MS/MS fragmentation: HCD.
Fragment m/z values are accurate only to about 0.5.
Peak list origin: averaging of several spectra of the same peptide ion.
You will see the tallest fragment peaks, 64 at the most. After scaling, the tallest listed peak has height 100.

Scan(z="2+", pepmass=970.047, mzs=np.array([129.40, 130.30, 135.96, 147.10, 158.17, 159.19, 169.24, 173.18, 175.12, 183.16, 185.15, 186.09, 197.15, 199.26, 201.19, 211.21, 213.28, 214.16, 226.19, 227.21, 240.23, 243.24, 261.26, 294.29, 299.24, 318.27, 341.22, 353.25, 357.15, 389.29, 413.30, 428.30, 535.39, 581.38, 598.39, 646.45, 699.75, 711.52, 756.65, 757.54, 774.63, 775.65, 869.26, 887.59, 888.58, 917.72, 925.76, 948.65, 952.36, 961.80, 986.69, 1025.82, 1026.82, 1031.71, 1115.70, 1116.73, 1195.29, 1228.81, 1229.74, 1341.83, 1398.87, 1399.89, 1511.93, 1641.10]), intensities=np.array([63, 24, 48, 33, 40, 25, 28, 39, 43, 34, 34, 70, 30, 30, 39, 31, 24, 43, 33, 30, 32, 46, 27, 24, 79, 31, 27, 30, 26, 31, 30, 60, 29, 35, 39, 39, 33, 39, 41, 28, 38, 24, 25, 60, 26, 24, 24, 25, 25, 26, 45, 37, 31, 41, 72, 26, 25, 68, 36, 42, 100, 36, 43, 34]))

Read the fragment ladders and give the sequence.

The precursor at m/z 970.047, charge 2+, has a neutral mass of 1938.079 Da.

Take water plus a proton (19.018) as the start and read the y series from the C-terminus:
y1 147.10: +128.08 = K/Q
y(n) 261.26: +114.16 = maybe N, or G + G
y(n) 318.27: +57.01 = G
y(n) 389.29: +71.02 = A
y(n) 646.45: +257.16 = possibly A + W, or E + K/Q, or R + T (order not shown)
y(n) 774.63: +128.18 = K/Q
y(n) 887.59: +112.96 = L/I
y(n) 986.69: +99.10 = V
y(n) 1115.70: +129.01 = E
y(n) 1228.81: +113.11 = L/I
y(n) 1341.83: +113.02 = L/I
y(n) 1398.87: +57.04 = G
y(n) 1511.93: +113.06 = L/I
y(n) 1641.10: +129.17 = E
Remainder from the last y ion to MH+: 297.99 = a stretch of undetermined residues

b ladder from the N-terminus, baseline proton = 1.007:
b2 186.09: +185.08 = possibly A + N, or G + K/Q (order not shown)
b3 299.24: +113.15 = L/I
b4 428.30: +129.06 = E
b6 598.39: +170.09 = possibly A + V, or G + L/I (order not shown)
b7 711.52: +113.13 = L/I

Reading, N- to C-terminus: [185.08]LELGLLEVL(K/Q)[257.16]AG[114.16](K/Q) (unresolved stretches are given as masses). Any L could be I.

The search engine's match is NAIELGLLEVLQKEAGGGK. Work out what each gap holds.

NA weighs 185.080, for the gap of 185.08.
KE weighs 257.138, for the gap of 257.16.
GG weighs 114.043, for the gap of 114.16.
The peptide's calculated mass is 1938.079 Da.

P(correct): 0.99
Interpreted peaks: 1398.87 = y14; 299.24 = b3; 1115.70 = y11; 186.09 = b2; 1228.81 = y12; 428.30 = b4; 887.59 = y9; 243.24 = y3-H2O; 986.69 = y10; 1511.93 = y15; 1341.83 = y13; 756.65 = y15^2; 158.17 = a2; 598.39 = b6; 646.45 = y7; 711.52 = b7; 774.63 = y8; 1229.74 = y12 iso1; 1399.89 = y14 iso1; 581.38 = b6-NH3; 1641.10 = y16; 147.10 = y1; 318.27 = y4; 389.29 = y5; 169.24 = b2-NH3; 261.26 = y3; 888.58 = y9 iso1; 1116.73 = y11 iso1; 775.65 = y8 iso1